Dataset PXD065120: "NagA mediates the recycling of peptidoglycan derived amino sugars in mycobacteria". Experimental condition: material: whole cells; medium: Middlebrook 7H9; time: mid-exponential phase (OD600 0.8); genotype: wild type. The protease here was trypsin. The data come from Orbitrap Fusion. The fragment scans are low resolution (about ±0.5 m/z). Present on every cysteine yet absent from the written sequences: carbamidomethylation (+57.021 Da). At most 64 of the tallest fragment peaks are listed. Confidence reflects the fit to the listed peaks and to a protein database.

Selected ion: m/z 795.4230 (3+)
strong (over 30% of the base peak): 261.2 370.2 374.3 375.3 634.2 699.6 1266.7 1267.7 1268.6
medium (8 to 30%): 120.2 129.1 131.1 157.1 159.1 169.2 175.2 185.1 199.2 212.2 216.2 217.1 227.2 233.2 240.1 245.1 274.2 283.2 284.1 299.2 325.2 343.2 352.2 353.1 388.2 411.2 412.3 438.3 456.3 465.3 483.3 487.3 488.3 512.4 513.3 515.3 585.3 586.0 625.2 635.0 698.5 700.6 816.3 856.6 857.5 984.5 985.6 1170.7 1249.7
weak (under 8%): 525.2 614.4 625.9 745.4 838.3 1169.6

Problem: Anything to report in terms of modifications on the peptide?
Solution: No, none to report.

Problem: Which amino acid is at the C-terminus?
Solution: It is arginine (R).

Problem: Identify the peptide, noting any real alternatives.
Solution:
- SAGTAILFLLMPGQQSAWHTVR, probability 0.99

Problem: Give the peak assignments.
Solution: imm(F) (120.2), a2 (131.1), y1 (175.2), b3 (216.2), y2 (274.2), b4-H2O (299.2), b5-H2O (370.2), y3 (375.3), b5 (388.2), b6-H2O (483.3), y4 (512.4), b7 (614.4), y11^2 (634.2), y5 (698.5), y12^2 (699.6), y7 or b9-H2O (856.6), y8 (984.5), y8 iso1 (985.6), y10 (1169.6), y11 (1266.7)

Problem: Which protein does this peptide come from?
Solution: DUF985 domain-containing protein (MSMEI_5464, I7GFJ5), residues 46 to 67.

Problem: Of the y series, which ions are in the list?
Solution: y1, y2, y3, y4, y5, y8, y10, y11 and y12.

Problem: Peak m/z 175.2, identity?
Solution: The ion at m/z 175.2 is y1, corresponding to the last residue (R), charge 1+.